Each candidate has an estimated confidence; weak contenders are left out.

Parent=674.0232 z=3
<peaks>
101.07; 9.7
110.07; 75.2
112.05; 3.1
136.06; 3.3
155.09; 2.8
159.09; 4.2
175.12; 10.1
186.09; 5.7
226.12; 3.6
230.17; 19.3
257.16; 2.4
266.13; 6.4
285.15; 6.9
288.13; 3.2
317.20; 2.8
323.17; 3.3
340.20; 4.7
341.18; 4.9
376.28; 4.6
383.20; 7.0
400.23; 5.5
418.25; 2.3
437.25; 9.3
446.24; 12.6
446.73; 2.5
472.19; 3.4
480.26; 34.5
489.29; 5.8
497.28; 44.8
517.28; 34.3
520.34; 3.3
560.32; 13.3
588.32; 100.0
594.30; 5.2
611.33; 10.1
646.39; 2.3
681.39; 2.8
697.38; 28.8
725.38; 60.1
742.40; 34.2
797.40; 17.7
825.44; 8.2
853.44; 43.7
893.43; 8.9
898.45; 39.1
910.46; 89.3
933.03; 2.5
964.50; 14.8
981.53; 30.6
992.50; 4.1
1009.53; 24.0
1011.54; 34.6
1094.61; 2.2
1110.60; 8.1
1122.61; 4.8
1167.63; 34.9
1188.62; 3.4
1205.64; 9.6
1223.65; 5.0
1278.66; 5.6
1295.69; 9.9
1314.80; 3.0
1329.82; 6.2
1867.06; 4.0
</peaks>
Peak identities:
101.07 → immonium Q
110.07 → immonium H
159.09 → immonium W
175.12 → y1
186.09 → internal QG
226.12 → internal PQ
230.17 → tag ion
266.13 → internal HQ
285.15 → internal QGV
288.13 → internal TW
317.20 → b1
323.17 → internal PPQ
383.20 → y3-NH3
400.23 → y3
418.25 → a2
446.24 → b2
446.73 → b7-H2O(2+)
480.26 → y4-NH3
489.29 → a3
497.28 → y4
517.28 → b3
560.32 → a4
588.32 → b4
594.30 → y5-NH3
611.33 → y5
697.38 → a5
725.38 → b5
797.40 → y6
825.44 → a6
853.44 → b6
893.43 → b7-NH3
898.45 → y7
910.46 → b7
981.53 → a8
992.50 → b8-NH3
1009.53 → b8
1011.54 → y8
1094.61 → a9
1110.60 → y9
1122.61 → b9
1167.63 → y10
1205.64 → b10-H2O
1223.65 → b10
1278.66 → y11-NH3
1295.69 → y11
Putative peptide: (tmt)-SEAAHQGVITWNPPQR
P(correct): 99%
Calculated monoisotopic mass: 2019.0489 Da; Precursor mass error: -0.6 ppm; Bonds covered: 14 of 15; Source protein: Receptor-type tyrosine-protein phosphatase C (PTPRC, P08575); Organism: Homo sapiens

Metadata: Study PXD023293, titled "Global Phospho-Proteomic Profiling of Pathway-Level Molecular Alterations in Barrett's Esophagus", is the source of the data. In terms of species, the sample is from Homo sapiens. Experimental condition: material: esophageal biopsy; multiplexed: Barrett's esophagus, paired adjacent normal and non-Barrett's control biopsies. Enzyme used for proteolysis: trypsin. Source instrument: Q Exactive HF-X. Peaks come from MaxQuant's processed lists, in which most multiply charged fragments are given as 1+.